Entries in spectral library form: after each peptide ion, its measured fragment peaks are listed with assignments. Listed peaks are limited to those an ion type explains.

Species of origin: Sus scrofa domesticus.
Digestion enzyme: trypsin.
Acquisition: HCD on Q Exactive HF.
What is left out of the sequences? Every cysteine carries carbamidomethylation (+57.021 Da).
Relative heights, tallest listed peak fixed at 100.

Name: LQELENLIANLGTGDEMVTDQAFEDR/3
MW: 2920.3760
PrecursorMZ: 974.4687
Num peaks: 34
225.124 6 b2-NH3
228.135 8 NL internal
242.150 15 b2
258.109 7 QE internal
290.147 15 y2
299.173 7 IAN internal
339.167 5 LEN-H2O internal
341.219 5 NLI internal
354.167 6 b3-NH3
357.176 9 LEN internal
371.194 19 b3
419.190 14 y3
484.278 5 b4
566.256 23 y4
613.324 5 b5
637.292 19 y5
710.337 15 b6-NH3
727.363 9 b6
748.328 11 y6-NH3
765.354 36 y6
823.419 14 b7-NH3
840.447 21 b7
880.379 32 y7
936.510 7 b8-NH3
953.540 8 b8
981.429 100 y8
1080.500 44 y9
1138.617 5 b10
1211.540 21 y10
1251.705 6 b11
1322.579 5 y11-H2O
1340.578 13 y11
1512.630 13 y13
1670.700 15 y15
Assignment confidence: confident, 99%